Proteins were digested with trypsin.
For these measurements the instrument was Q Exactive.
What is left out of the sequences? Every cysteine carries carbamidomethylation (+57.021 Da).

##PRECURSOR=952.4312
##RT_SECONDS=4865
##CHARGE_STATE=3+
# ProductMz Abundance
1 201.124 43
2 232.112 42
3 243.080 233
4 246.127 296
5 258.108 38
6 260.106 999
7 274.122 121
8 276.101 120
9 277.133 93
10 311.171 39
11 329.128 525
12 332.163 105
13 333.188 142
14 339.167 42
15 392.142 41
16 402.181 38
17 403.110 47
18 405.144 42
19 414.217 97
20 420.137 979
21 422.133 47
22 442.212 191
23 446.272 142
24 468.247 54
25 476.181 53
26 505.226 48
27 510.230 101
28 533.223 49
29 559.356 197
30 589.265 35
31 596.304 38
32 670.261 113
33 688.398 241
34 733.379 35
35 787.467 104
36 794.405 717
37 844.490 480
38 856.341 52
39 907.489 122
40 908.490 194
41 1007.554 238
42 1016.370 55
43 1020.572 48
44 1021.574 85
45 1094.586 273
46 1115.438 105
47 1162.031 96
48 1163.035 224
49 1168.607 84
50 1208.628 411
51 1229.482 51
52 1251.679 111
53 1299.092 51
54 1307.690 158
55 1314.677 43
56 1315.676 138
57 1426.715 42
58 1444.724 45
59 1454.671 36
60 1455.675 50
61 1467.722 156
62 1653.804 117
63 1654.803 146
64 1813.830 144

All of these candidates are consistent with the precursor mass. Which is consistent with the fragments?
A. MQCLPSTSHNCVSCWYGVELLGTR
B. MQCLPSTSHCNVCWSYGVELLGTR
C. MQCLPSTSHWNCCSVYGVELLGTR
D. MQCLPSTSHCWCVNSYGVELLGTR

D, peptide MQCLPSTSHCWCVNSYGVELLGTR.

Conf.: 0.99
Assigned peaks:
260.106	b2
420.137	b3
844.490	y8
1208.628	y11
246.127	int. CL-28
1094.586	y10
688.398	y6
1007.554	y9
243.080	b2-17
559.356	y5
1307.690	y12
1467.722	y13
1654.803	y14 13C
1813.830	y15
446.272	y4
333.188	y3
274.122	int. CL
1653.804	y14
670.261	int. PSTSHC
787.467	y7
510.230	int. PSTSH
1162.031	y20^2+
533.223	b4
505.226	a4
403.110	b3-17
232.112	a2
392.142	a3
596.304	y11-17^2+
402.181	int. QCL
Likely interfering peptide: LAM(ox)QEFM(ox)LLPTGASSFK (2+, m/z 951.97): b3 332.163, y4 468.247, b5 589.265, y8 794.405, y9 907.489, y10 1020.572, y12 1314.677